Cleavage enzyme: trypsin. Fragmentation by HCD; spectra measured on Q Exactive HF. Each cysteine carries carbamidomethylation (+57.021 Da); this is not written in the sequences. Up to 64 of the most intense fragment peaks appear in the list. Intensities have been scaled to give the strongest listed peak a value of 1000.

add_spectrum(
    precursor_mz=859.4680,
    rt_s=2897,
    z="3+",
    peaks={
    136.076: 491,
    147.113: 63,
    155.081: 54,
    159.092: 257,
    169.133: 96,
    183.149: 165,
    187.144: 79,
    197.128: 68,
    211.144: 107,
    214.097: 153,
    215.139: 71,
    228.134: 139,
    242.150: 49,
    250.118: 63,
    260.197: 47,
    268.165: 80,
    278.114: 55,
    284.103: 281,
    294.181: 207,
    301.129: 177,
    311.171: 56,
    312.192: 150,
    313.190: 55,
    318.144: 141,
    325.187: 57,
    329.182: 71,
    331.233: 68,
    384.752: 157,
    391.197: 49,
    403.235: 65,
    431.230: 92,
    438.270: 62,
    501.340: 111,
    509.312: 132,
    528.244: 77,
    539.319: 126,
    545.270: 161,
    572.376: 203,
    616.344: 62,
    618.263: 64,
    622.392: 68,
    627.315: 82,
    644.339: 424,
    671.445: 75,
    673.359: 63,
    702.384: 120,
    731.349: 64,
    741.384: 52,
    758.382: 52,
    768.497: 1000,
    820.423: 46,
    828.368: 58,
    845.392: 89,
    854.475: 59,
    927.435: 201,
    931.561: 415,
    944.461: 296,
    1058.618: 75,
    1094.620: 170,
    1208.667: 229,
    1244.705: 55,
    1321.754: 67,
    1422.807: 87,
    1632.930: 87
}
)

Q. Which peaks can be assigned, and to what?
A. 136.076 immonium Y; 147.113 y_1; 155.081 int(PG); 159.092 immonium W; 169.133 int(VP-28); 183.149 int(PI-28); 187.144 int(IT-28); 197.128 int(VP); 211.144 int(PI); 215.139 int(IT); 228.134 int(IN); 242.150 int(AGL); 250.118 int(NY-28); 260.197 y_2; 268.165 int(PVA); 278.114 int(NY); 284.103 b_2-17; 294.181 int(PIT-18); 301.129 b_2; 311.171 int(NVP); 312.192 int(PIT); 318.144 int(PGY); 325.187 int(PVAG); 329.182 int(TLN); 331.233 y_3; 384.752 y_8^2; 391.197 int(YIN); 431.230 int(PGYI); 438.270 int(PVAGL); 501.340 y_5; 539.319 int(PITLN); 545.270 int(PGYIN); 572.376 y_6; 618.263 b_5; 644.339 int(PGYINV); 671.445 y_7; 702.384 int(PITLNY); 731.349 b_6; 768.497 y_8; 828.368 b_7-17; 845.392 b_7; 927.435 b_8-17; 931.561 y_9; 944.461 b_8; 1094.620 y_10; 1208.667 y_11; 1321.754 y_12; 1422.807 y_13; 1632.930 y_15

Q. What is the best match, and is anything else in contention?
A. WNPGYINVPITLNYYPVAGLALK, confident, 99%

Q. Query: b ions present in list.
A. b2, b5, b6, b7 and b8.